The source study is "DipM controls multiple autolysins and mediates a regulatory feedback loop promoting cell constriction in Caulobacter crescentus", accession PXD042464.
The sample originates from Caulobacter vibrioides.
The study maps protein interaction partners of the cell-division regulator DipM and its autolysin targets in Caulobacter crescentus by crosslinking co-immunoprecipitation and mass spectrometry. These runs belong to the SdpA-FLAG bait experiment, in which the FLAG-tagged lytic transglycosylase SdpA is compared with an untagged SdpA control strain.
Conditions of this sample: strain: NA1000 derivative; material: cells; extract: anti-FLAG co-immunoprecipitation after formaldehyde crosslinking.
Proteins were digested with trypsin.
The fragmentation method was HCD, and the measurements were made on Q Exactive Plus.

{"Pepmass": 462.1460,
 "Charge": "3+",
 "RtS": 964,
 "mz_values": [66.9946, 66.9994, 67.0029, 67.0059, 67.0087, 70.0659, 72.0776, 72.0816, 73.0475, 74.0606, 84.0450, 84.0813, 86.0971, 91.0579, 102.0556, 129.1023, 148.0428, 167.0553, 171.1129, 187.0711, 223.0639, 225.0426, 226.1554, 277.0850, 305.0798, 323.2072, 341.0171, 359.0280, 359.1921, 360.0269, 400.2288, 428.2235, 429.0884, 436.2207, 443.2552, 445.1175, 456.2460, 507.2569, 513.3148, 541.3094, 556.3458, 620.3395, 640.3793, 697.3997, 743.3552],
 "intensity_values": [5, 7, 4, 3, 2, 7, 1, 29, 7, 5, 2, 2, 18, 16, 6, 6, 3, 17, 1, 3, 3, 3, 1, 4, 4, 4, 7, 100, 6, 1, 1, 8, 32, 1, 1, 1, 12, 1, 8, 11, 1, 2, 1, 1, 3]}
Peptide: unknown
Precursor neutral mass: 1383.416 Da